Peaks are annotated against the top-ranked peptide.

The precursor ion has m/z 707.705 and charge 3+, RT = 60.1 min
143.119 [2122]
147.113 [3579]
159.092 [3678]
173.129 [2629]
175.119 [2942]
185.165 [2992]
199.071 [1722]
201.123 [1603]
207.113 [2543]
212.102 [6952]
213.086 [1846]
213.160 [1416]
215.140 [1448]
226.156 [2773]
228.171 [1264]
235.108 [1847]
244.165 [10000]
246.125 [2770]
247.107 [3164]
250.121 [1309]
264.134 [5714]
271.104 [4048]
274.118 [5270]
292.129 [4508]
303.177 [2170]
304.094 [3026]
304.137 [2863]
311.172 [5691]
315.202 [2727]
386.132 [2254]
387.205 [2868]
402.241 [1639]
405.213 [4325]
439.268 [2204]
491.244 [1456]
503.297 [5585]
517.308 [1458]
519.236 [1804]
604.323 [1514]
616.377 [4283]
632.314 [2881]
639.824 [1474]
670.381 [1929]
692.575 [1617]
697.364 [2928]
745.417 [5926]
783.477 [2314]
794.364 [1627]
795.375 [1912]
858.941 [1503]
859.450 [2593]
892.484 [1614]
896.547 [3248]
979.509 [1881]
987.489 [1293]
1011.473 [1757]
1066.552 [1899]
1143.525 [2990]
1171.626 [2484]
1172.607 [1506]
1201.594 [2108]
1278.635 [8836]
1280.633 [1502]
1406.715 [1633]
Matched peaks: 175.12 = y1 | 264.13 = a2 | 274.12 = b2-H2O | 292.13 = b2 | 303.18 = y2 | 311.17 = int(PNV) | 387.21 = b3-H2O | 402.24 = y3 | 405.21 = b3 | 439.27 = int(PNVK) | 503.30 = y4 | 616.38 = y5 | 639.82 = y11^2 | 697.36 = b6-H2O | 745.42 = y6 | 858.94 = y15^2 | 892.48 = y7 | 979.51 = y8 | 1066.55 = y9 | 1278.64 = y11 | 1406.72 = y12
Match: QYLPNVKPDSSFELTVQR
Probability: 0.99
Formula: C95H149N25O30; Share of listed intensity explained: 41%; Bonds covered: 13 of 17; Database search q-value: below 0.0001
Probably mixed in: AYFHLLNQIAPK, 2+, precursor 707.90. Ions: 147.11 = y1 | 235.11 = b2 | 244.17 = y2 | 315.20 = y3 | 519.24 = b4 | 632.31 = b5 | 783.48 = y7 | 859.45 = b7 | 1171.63 = b10

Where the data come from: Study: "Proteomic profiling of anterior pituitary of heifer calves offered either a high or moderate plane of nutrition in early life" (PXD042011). Species sampled: Bos taurus. Experimental condition: material: anterior pituitary; time: 21 weeks of age. The proteins were cleaved with trypsin. Fragment spectra were generated by HCD and measured on Q Exactive HF.